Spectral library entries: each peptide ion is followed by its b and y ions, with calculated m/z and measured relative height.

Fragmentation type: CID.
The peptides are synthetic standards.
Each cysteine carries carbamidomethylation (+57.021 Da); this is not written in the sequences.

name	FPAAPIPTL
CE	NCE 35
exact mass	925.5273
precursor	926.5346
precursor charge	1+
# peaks
    316.17 2 "b3"
    330.20 32 "y3"
    387.20 8 "b4"
    484.26 4 "b5"
    540.34 28 "y5"
    597.34 100 "b6"
    611.38 9 "y6"
    682.41 2 "y7"
    694.39 2 "b7"
    779.47 4 "y8"
    795.44 10 "b8"

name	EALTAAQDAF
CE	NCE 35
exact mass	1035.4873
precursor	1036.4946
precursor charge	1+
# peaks
    480.21 5 "y4"
    486.26 6 "b5"
    551.25 15 "y5"
    557.29 14 "b6"
    622.28 7 "y6"
    685.35 18 "b7"
    723.33 24 "y7"
    800.38 43 "b8"
    836.41 15 "y8"
    871.42 100 "b9"

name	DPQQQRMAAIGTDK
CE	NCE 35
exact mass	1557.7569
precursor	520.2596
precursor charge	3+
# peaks
    210.61 1 "y4^2+"
    213.09 8 "b2"
    262.14 5 "y2"
    267.15 3 "y5^2+"
    302.67 2 "y6^2+"
    338.19 4 "y7^2+"
    341.15 7 "b3"
    363.19 5 "y3"
    377.19 31 "b6^2+"
    403.71 4 "y8^2+"
    420.21 35 "y4"
    442.71 30 "b7^2+"
    469.20 22 "b4"
    478.22 50 "b8^2+"
    481.76 100 "y9^2+"
    513.74 89 "b9^2+"
    533.29 28 "y5"
    545.79 54 "y10^2+"
    570.28 16 "b10^2+"
    597.26 9 "b5"
    598.80 6 "b11^2+"
    604.33 43 "y6"
    609.82 78 "y11^2+"
    649.32 21 "b12^2+"
    673.85 45 "y12^2+"
    675.37 31 "y7"
    706.83 10 "b13^2+"
    722.37 3 "y13^2+"
    753.36 5 "b6"
    806.41 11 "y8"
    884.40 2 "b7"
    955.44 1 "b8"
    1026.48 3 "b9"

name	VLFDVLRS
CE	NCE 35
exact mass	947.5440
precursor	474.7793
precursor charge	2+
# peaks
    213.16 47 "b2"
    262.15 10 "y2"
    295.17 3 "y5^2+"
    360.23 13 "b3"
    368.70 13 "y6^2+"
    375.24 25 "y3"
    422.26 65 "b7^2+"
    425.25 15 "y7^2+"
    574.32 12 "b5"
    589.33 13 "y5"
    687.41 8 "b6"
    736.40 100 "y6"
    843.51 4 "b7"
    849.48 6 "y7"

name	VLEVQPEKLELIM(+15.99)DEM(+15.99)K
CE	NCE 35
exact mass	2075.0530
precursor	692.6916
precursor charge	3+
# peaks
    212.10 2 "y3^2+"
    213.16 7 "b2"
    294.15 3 "y2"
    342.20 15 "b3"
    343.13 5 "y5^2+"
    399.67 8 "y6^2+"
    423.19 12 "y3"
    441.27 15 "b4"
    456.21 14 "y7^2+"
    462.26 3 "b8^2+"
    518.81 9 "b9^2+"
    520.74 19 "y8^2+"
    538.22 17 "y4"
    569.33 28 "b5"
    577.28 4 "y9^2+"
    583.33 34 "b10^2+"
    639.87 22 "b11^2+"
    641.33 9 "y10^2+"
    666.38 8 "b6"
    685.25 37 "y5"
    696.41 3 "b12^2+"
    754.37 92 "y12^2+"
    769.93 11 "b13^2+"
    795.42 11 "b7"
    798.34 42 "y6"
    818.40 82 "y13^2+"
    827.44 7 "b14^2+"
    867.94 80 "y14^2+"
    891.96 5 "b15^2+"
    911.42 23 "y7"
    923.52 17 "b8"
    932.46 100 "y15^2+"
    965.48 25 "b16^2+"
    989.00 4 "y16^2+"
    1036.60 6 "b9"
    1040.46 5 "y8"
    1153.55 1 "y9"
    1165.65 7 "b10"
    1278.73 5 "b11"
    1281.64 1 "y10"

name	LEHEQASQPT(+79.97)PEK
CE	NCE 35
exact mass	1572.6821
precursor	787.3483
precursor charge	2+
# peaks
    276.16 2 "y2"
    373.21 27 "y3"
    380.19 12 "b3"
    509.24 19 "b4"
    554.22 9 "y4"
    597.76 2 "y10^2+"
    601.25 1 "b10^2+"
    637.29 24 "b5"
    651.27 48 "y5"
    666.29 100 "y11^2+"
    708.33 30 "b6"
    714.30 7 "b12^2+"
    730.81 8 "y12^2+"
    779.33 4 "y6"
    795.36 5 "b7"
    866.37 20 "y7"
    923.42 53 "b8"
    937.40 22 "y8"
    1020.47 4 "b9"
    1194.50 4 "y10"
    1201.49 3 "b10"
    1331.56 3 "y11"
    1427.58 5 "b12"